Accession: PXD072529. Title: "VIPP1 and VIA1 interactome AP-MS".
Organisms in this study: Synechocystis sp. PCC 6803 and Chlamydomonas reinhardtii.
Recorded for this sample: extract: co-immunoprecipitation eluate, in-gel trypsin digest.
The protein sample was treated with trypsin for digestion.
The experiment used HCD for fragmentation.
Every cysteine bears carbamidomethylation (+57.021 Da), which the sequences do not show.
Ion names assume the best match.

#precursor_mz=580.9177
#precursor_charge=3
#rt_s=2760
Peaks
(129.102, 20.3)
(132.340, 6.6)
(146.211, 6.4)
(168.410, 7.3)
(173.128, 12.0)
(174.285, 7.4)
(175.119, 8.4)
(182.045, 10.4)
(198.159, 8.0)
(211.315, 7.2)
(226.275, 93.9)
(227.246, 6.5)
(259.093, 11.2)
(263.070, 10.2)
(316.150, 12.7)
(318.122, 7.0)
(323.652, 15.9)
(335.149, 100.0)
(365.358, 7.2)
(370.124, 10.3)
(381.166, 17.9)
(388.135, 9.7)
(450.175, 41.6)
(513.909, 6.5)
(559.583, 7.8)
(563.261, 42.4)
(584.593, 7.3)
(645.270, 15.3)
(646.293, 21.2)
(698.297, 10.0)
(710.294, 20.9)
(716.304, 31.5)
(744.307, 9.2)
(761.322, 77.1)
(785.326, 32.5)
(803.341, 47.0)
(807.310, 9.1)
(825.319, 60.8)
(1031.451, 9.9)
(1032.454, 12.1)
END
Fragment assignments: y1 +R 175.119; y2 +C 335.149; y3 +D 450.175; y4 +L 563.261; y5 +M(+15.99) 710.294; y6 +D 825.319; b5 645.270; b6 +A 716.304; b7 +S 803.341; b9 +ID 1031.451; b11(2+) +M(+15.99)L 646.293; y2-17 318.122; y6-64 761.322; y6-18 807.310; b6-18 698.297; b7-18 785.326; p-64(3+) 559.583; internal-EE 259.093; internal-DM(+15.99) 263.070; internal-SID 316.150; internal-EEE-18 370.124; internal-EEE 388.135; b9 iso1 1032.454
Ranking:
1. KEEEEASIDM(+15.99)LDCR, probability 0.99
Modifications: oxidation on M10 | Chemical formula: C68H113N19O30S2 | Monoisotopic mass: 1739.7342 Da | Precursor error: -1.7 ppm | Matched intensity: 71% | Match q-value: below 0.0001